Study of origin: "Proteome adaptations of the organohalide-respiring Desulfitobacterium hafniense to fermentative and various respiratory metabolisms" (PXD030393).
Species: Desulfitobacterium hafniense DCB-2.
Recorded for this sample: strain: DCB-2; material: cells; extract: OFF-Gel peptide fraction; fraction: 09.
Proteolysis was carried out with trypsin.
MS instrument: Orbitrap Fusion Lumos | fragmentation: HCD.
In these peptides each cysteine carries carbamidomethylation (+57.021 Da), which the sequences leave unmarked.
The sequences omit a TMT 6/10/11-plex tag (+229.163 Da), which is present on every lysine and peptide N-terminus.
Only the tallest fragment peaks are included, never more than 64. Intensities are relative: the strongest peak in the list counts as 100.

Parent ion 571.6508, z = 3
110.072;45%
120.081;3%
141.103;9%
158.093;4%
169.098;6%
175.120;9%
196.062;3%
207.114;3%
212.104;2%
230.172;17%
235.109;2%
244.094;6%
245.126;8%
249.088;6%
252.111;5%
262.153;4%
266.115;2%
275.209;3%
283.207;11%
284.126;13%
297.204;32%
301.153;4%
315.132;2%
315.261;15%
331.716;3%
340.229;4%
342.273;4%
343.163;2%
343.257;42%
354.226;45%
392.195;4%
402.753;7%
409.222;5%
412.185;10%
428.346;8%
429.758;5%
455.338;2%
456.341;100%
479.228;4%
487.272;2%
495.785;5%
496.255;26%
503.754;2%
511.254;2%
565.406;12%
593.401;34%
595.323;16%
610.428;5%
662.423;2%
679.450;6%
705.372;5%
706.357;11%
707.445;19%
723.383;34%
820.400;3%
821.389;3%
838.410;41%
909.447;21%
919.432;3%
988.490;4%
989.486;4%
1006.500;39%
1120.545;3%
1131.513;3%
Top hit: ILHNPADQVSFSR, probability 0.99
Mods: only the fixed ones
Chemical formula: C73[13C]4H122N21[15N]O22
Mass error: +5.7 ppm
Share of listed intensity explained: 93%
Cleavages seen: 12 of 12
From protein: ATP-dependent DNA helicase (Dhaf_1514, B8FP41)
Species: Desulfitobacterium hafniense
Residues whose order the peaks leave open: none
Peak assignments: imm H at 110.072 | imm F at 120.081 | internal-PA-CO at 141.103 | y1-NH3+ at 158.093 | internal-PA at 169.098 | y1+ at 175.120 | internal-SF-CO at 207.114 | internal-NP at 212.104 | whole tag at 230.172 | internal-SF at 235.109 | internal-DQ at 244.094 | y2-NH3+ at 245.126 | internal-HN at 252.111 | y2+ at 262.153 | internal-PAD at 284.126 | b3++ at 297.204 | internal-ADQ at 315.132 | a1+ at 315.261 | internal-DQV at 343.163 | b1+ at 343.257 | b4++ at 354.226 | y3-NH3+ at 392.195 | b5++ at 402.753 | y3+ at 409.222 | internal-PADQ at 412.185 | a2+ at 428.346 | b6-NH3++ at 429.758 | b2+ at 456.341 | y4-NH3+ at 479.228 | b7-NH3++ at 487.272 | b7++ at 495.785 | y4+ at 496.255 | y9++ at 503.754 | internal-PADQV at 511.254 | a3+ at 565.406 | b3+ at 593.401 | y5+ at 595.323 | a4+ at 679.450 | y6-H2O+ at 705.372 | y6-NH3+ at 706.357 | b4+ at 707.445 | y6+ at 723.383 | y7-H2O+ at 820.400 | y7-NH3+ at 821.389 | y7+ at 838.410 | y8+ at 909.447 | y9-H2O+ at 988.490 | y9-H2O+ 13C at 989.486 | y9+ at 1006.500 | y10+ at 1120.545